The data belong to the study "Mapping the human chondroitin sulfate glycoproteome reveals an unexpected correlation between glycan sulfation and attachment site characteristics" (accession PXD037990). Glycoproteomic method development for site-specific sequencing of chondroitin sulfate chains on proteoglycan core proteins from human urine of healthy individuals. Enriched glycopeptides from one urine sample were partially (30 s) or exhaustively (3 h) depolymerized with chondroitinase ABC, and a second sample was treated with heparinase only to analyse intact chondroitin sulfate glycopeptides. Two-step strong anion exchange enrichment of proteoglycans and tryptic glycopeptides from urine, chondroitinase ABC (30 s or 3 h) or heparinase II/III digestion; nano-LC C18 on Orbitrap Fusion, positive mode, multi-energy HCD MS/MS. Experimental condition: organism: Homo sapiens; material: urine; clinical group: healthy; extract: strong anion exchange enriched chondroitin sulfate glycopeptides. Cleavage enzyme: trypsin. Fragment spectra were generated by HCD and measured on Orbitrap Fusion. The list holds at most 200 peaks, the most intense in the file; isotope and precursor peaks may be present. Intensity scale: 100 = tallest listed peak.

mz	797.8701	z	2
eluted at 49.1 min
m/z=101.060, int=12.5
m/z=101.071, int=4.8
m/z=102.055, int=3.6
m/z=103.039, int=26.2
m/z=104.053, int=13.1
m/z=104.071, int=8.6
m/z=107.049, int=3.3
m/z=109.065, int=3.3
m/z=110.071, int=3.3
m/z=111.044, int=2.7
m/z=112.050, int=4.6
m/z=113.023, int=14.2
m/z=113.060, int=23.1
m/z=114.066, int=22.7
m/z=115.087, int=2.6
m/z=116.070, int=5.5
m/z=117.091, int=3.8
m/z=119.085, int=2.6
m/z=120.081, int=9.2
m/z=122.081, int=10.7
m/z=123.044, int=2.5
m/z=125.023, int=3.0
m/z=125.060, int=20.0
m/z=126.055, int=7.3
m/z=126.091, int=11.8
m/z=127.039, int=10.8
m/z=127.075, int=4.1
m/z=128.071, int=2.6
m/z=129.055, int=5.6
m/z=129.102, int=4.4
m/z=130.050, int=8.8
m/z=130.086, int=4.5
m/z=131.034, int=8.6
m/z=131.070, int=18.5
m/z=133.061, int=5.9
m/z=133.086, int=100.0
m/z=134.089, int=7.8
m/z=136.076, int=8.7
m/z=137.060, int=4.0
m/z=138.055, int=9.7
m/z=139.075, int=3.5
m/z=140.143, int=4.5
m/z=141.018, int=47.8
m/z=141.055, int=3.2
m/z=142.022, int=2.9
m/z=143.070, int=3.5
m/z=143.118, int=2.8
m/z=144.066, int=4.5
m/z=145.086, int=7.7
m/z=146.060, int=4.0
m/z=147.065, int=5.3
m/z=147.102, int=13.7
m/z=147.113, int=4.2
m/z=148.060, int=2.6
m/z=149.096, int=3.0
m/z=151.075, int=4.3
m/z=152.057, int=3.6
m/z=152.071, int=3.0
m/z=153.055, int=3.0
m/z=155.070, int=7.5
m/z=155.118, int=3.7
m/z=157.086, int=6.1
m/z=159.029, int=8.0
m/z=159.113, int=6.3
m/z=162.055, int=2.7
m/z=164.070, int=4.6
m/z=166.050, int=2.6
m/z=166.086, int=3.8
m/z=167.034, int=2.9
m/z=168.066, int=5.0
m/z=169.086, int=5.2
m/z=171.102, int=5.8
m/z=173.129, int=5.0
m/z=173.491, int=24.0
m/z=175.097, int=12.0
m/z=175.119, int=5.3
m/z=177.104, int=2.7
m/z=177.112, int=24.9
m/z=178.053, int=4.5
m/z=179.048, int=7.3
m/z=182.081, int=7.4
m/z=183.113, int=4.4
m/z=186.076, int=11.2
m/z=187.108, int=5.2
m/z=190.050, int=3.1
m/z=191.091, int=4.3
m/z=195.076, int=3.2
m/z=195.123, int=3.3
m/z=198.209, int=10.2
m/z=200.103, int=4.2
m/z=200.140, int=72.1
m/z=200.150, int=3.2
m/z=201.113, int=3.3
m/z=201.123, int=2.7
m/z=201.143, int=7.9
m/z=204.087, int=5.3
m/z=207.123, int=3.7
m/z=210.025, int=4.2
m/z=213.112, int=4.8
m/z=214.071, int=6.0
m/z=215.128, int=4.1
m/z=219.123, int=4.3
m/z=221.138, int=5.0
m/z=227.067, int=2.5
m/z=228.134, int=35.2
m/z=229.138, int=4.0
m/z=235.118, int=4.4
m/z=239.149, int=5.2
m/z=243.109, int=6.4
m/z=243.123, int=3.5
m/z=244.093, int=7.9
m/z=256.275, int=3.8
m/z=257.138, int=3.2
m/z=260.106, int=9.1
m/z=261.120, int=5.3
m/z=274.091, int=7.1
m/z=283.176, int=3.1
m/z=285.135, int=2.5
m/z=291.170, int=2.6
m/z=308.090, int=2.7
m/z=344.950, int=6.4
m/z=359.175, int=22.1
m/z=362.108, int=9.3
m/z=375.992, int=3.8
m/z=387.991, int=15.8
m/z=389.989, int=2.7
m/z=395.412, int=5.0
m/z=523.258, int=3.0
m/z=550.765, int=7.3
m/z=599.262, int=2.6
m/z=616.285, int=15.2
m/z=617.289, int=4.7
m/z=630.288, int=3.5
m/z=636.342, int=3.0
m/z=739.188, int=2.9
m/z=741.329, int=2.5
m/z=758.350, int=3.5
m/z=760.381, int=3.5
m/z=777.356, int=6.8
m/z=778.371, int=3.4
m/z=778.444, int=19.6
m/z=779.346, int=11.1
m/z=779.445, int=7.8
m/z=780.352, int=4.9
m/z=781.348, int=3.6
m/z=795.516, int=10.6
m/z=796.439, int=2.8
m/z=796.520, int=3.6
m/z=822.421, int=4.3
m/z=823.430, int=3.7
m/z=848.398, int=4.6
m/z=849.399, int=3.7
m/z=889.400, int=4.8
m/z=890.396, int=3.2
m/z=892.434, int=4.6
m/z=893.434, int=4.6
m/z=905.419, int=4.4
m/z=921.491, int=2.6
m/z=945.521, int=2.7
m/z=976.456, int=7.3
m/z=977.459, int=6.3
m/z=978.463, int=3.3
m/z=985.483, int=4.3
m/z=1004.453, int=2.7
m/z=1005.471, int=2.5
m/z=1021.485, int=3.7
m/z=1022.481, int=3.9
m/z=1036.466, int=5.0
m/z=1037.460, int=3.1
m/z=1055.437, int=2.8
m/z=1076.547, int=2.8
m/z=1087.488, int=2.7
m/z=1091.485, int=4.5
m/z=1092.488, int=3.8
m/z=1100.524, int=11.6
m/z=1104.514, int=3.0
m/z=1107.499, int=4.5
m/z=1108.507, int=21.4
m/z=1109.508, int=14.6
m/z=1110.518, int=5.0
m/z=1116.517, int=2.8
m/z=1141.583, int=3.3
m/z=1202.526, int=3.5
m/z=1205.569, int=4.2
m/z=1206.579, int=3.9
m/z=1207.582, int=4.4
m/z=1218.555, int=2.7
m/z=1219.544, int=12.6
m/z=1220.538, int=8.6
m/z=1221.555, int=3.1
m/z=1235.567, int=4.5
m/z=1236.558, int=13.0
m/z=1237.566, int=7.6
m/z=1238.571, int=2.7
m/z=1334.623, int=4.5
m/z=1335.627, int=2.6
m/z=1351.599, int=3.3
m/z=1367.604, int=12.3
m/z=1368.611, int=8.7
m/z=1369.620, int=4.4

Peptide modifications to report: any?
Nope.

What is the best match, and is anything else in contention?
  NLMQSEIYHFAQN	high

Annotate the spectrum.
101.07,Imm-Q
102.06,Imm-E
104.05,Imm-M
110.07,Imm-H
120.08,Imm-F
133.06,y1
136.08,Imm-Y
200.14,a2
228.13,b2
229.14,b2 M+1
243.11,y2-18
244.09,y2-17
261.12,y2
359.18,b3
599.26,y5-17
616.29,y5
617.29,y5 M+1
779.35,y6
780.35,y6 M+1
892.43,y7
893.43,y7 M+1
1004.45,y8-17
1091.49,y9-17
1092.49,y9-17 M+1
1108.51,y9
1109.51,y9 M+1
1110.52,y9 M+2
1116.52,b9
1218.56,y10-18
1219.54,y10-17
1220.54,y10-17 M+1
1236.56,y10
1237.57,y10 M+1
1238.57,y10 M+2
1334.62,b11
1335.63,b11 M+1
1367.60,y11
1368.61,y11 M+1
1369.62,y11 M+2

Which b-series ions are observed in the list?
b2, b3, b9 and b11.